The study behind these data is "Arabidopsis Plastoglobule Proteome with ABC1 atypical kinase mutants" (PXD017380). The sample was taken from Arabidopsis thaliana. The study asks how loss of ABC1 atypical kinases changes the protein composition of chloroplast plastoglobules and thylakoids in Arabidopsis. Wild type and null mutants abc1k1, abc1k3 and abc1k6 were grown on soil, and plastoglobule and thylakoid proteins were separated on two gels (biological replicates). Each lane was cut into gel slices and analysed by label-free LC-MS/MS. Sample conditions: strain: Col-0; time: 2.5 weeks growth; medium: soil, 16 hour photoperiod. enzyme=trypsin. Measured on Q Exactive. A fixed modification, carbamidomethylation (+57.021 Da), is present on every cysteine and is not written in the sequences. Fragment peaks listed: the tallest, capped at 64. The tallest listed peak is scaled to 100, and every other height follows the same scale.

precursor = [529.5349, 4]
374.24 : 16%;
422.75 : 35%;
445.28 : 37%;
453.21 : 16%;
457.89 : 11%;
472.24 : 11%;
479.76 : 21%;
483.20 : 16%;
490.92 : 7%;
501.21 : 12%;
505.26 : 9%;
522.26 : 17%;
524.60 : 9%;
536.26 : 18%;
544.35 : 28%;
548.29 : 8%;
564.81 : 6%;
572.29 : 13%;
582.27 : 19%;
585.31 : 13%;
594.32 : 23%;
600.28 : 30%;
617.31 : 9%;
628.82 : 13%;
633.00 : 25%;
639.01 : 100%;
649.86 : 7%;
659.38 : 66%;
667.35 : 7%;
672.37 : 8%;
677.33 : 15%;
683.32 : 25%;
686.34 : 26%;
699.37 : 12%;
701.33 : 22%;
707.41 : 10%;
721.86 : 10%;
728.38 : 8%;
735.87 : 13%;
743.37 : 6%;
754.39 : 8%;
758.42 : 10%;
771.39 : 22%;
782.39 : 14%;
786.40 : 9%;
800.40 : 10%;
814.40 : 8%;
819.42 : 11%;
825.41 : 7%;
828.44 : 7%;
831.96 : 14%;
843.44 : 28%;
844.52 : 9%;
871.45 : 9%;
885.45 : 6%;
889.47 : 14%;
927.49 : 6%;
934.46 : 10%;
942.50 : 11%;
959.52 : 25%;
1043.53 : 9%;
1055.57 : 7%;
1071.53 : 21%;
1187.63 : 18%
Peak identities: y17^3 at 639.01; y6 at 659.38; y4 at 445.28; y8^2 at 422.75; b5 at 600.28; y5 at 544.35; y9 at 959.52; b6-H2O at 683.32; y11^2 at 594.32; b6 at 701.33; b5-H2O at 582.27; y11 at 1187.63; b9^2 at 522.26; y3 at 374.24; b4 at 453.21; y16^2 at 889.47; b7-H2O at 782.39; y15^2 at 831.96; y11-H2O^2 at 585.31; a5 at 572.29; internal-HDFT at 501.21; y13-NH3^2 at 699.37; y9-NH3 at 942.50; y14^2 at 758.42; b7 at 800.40; b16^2 at 871.45; b14^3 at 524.60; b9 at 1043.53; b14^2 at 786.40; y10-NH3 at 1055.57; y12-NH3^2 at 649.86
Peptide matches:
1. TVHDFTVKDIDGKDVALNK [99%]
Mods: none | Chemical formula: C93H151N25O31 | Theoretical neutral mass: 2114.1008 Da | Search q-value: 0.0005 | Measured neutral mass: 2114.110 Da